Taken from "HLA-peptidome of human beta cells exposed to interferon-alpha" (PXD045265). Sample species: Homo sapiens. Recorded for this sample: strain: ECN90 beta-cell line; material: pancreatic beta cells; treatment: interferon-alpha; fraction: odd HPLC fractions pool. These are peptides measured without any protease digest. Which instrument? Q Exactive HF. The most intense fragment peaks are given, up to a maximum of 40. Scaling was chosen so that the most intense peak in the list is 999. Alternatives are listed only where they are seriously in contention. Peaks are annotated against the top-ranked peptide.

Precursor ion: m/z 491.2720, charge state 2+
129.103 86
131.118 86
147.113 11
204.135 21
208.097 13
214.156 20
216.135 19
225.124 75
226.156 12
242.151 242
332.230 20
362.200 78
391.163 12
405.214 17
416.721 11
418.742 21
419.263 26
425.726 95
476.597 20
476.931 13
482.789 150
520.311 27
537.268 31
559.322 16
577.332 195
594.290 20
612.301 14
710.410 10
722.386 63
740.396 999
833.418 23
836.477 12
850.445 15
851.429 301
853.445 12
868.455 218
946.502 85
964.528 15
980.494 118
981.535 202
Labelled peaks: y1 = 147.113 | y2 = 204.135 | y3 = 332.230 | y4 = 419.263 | y5 = 520.311 | y6 = 577.332 | y7 = 740.396 | y8 = 868.455 | b2 = 242.151 | b3 = 405.214 | y1-H2O = 129.103 | y6-H2O = 559.322 | y7-H2O = 722.386 | y8-H2O = 850.445 | y8-NH3 = 851.429 | y8-H2O²⁺ = 425.726 | b2-NH3 = 225.124 | a2 = 214.156 | precursor = 981.535 | internal SK = 216.135
Putative peptide: IQYGTSKGK
Chance of being right: 99%
Chemical formula: C43H72N12O14; Bonds covered: 8 of 8; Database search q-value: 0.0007; From protein: SWI/SNF-related matrix-associated actin-dependent regulator of chromatin subfamily A member 1 (SMARCA1, P28370); Organism: Homo sapiens; Order not shown by the fragments: none